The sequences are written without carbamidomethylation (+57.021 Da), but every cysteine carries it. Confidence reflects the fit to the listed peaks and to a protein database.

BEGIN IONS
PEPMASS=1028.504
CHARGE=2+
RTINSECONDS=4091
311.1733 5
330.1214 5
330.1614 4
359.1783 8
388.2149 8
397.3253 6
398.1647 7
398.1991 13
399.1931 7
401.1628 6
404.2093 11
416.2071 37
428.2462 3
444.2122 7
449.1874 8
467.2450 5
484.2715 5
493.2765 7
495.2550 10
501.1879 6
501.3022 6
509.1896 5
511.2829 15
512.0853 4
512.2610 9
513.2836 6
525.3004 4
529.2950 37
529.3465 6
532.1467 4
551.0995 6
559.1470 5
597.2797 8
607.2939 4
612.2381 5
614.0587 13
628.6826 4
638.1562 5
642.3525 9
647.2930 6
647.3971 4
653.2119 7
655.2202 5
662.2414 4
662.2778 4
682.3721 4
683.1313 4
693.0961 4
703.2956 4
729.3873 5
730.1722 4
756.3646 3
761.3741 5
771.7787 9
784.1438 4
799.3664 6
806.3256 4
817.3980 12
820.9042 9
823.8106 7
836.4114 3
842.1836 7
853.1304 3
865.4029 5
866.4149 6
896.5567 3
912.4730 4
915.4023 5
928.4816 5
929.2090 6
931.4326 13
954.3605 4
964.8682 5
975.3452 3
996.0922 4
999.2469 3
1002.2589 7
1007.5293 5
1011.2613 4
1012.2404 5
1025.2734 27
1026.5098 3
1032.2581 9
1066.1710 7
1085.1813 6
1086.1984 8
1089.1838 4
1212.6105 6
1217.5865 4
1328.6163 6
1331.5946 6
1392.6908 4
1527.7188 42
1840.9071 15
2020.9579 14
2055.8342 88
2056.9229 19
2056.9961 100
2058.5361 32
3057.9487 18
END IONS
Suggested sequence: TNSLLPVDDAVNGLNEEQK (prob. 99%)
Chemical formula: C86H142N24O34; Calculated mass: 2055.0120 Da; Explained intensity: 29%; Bond coverage: 9 of 18; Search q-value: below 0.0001; Protein match: Isovaleryl-CoA dehydrogenase, mitochondrial (IVD, Q3SZI8); Protein's organism: Bos taurus; Precursor neutral mass: 2054.993 Da
Assigned peaks: 404.2093 y3 +EQK; 647.2930 y5 +NE; 817.3980 y7 +GL; 931.4326 y8 +N; 1331.5946 y12; 1527.7188 y14 +PV; 820.9042 y15++ +L; 1840.9071 y17 +SL; 416.2071 b4; 529.2950 b5 +L; 1026.5098 b10; 398.1991 b4-H2O; 511.2829 b5-H2O; 512.2610 b5-NH3; 1392.6908 b14-NH3; 388.2149 a4; 501.3022 a5; 399.1931 internal-NGLN; 401.1628 internal-VDDA; 428.2462 internal-NSLL; 501.1879 internal-NEEQ; 597.2797 internal-PVDDAV

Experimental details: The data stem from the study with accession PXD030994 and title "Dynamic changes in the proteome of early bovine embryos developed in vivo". The analysed material came from Bos taurus. Recorded for this sample: strain: Holstein (donor dams); material: pooled embryos; setting: developed in vivo; time: 8-12 cell stage. Digest: trypsin. The spectra were recorded on timsTOF Pro.